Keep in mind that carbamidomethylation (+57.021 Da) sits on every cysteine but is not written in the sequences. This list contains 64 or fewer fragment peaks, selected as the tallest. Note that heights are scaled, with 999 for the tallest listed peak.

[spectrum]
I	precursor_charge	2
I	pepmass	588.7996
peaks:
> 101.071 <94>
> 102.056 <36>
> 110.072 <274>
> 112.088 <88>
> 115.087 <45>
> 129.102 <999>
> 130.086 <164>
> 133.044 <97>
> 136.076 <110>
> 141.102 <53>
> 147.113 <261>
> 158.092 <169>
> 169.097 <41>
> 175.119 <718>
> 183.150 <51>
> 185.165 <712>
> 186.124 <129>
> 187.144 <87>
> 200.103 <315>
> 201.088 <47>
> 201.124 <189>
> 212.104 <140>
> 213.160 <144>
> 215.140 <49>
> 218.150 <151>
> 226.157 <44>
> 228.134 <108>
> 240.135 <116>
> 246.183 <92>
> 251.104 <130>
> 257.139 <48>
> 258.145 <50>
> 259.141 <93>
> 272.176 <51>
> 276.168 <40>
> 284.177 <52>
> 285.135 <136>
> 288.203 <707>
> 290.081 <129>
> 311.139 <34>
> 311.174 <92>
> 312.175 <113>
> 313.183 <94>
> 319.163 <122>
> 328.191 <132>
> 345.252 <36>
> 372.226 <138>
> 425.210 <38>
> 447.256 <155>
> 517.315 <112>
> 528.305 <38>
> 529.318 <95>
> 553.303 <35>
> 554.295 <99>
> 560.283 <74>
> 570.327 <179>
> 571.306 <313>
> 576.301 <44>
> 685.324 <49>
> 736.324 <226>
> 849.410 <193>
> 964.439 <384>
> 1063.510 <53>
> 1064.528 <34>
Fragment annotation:
- 147.113: y1
- 319.163: y3
- 447.256: y4
- 576.301: y5
- 736.324: y6
- 849.410: y7
- 425.210: y7++
- 964.439: y8
- 1063.510: y9
- 213.160: b2
- 328.191: b3
- 129.102: y1-H2O
- 130.086: y1-NH3
- 185.165: a2
- 102.056: immonium E
- 133.044: immonium C(cam)
Putative IDs:
1) IVDICEKGDK (0.99)
Mods: only the fixed ones | Molecular formula: C49H85N13O18S | Share of listed intensity explained: 38% | Backbone bonds with an ion: 8 of 9 | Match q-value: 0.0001 | Protein: Curved DNA-binding protein (NCU00422, U9W548) | Species: Neurospora crassa | Precursor neutral mass: 1175.585 Da

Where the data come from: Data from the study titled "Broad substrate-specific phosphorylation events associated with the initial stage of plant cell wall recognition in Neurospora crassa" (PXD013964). The sample was obtained from Neurospora crassa. Experimental condition: strain: FGSC 2489; genotype: wild type; medium: Vogel's salts, pre-grown on 2% sucrose; treatment: glucomannodextrins; dose: 2 mM; time: 2 minute. The protein sample was treated with trypsin for digestion. Measured on Q Exactive.